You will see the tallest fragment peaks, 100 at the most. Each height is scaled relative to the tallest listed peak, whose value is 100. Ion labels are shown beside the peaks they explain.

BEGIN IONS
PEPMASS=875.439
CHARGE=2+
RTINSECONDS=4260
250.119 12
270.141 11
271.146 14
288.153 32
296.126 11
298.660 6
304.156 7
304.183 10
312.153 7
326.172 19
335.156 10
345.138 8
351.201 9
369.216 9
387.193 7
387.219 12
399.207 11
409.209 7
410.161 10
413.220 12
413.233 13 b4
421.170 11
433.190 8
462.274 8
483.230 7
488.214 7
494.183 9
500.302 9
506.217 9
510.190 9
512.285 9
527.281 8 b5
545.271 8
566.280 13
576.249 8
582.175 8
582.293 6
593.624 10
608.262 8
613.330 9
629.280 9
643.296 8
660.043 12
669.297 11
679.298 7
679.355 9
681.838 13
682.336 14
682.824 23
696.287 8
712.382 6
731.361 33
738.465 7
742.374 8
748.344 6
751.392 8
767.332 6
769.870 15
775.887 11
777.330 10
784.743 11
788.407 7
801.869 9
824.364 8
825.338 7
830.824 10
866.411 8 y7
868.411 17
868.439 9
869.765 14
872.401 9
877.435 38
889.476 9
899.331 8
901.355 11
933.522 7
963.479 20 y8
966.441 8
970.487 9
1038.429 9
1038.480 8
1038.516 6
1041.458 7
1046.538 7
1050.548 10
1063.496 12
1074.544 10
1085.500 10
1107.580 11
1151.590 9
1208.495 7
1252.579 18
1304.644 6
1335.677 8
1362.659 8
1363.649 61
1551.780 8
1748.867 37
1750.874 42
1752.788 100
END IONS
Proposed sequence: LVAENM(ox)IPFEEINSK, probability 0.90
Bond coverage: 4 of 14
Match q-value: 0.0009
Taxon: Flavobacterium johnsoniae
Neutral mass: 1748.863 Da
Residues the ladder does not order: L1-E4, M6-I7, F9-K15

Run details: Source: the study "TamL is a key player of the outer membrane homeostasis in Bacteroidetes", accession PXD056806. The sample was prepared from Flavobacterium johnsoniae. The sample: medium: CYE medium. Digestion of the proteins employed trypsin. Which instrument? timsTOF Pro.